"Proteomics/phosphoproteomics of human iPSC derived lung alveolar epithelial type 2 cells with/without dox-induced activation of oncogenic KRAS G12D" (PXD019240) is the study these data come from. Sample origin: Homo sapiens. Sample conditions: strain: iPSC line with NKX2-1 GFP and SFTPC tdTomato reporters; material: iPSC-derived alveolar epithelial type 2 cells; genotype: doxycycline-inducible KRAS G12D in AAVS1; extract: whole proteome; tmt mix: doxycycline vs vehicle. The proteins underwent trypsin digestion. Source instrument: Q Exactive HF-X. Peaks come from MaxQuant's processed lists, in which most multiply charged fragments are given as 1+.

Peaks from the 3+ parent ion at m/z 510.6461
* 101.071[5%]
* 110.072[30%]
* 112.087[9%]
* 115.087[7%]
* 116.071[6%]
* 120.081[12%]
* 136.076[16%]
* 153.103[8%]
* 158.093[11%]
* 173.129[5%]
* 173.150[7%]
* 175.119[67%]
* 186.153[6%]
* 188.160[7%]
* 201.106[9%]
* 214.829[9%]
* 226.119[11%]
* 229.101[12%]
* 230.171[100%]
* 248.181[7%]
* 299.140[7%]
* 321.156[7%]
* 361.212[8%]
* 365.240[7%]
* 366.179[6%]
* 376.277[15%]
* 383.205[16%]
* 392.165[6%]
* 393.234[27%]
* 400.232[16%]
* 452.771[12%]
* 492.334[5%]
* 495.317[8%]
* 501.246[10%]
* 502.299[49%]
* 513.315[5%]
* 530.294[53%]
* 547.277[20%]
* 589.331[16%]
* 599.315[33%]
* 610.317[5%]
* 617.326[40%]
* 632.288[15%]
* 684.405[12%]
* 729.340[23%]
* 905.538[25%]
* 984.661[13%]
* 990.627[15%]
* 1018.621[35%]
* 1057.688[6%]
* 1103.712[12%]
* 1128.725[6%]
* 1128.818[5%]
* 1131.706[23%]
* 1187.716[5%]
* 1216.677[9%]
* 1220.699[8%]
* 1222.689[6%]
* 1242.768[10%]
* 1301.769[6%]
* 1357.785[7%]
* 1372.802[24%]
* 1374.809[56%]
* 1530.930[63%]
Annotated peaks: whole tag = 230.171, y1 = 175.119, b3 = 547.277, y3 = 400.232, y3-NH3 = 383.205, b4 2+ = 452.771, y1-NH3 = 158.093, Imm-R-NH3 = 112.087, b1 = 361.212, Imm-Q = 101.071, y4 = 513.315, y6 2+ = 492.334
Peptide: [TMT6plex]-MADK[TMT6plex]ILPQR
Reliability: probable
Mods: a TMT 6/10/11-plex tag on the N-terminus and a TMT 6/10/11-plex tag on K4
Precursor mass error: -0.0 ppm
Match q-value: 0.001
Precursor neutral mass: 1528.916 Da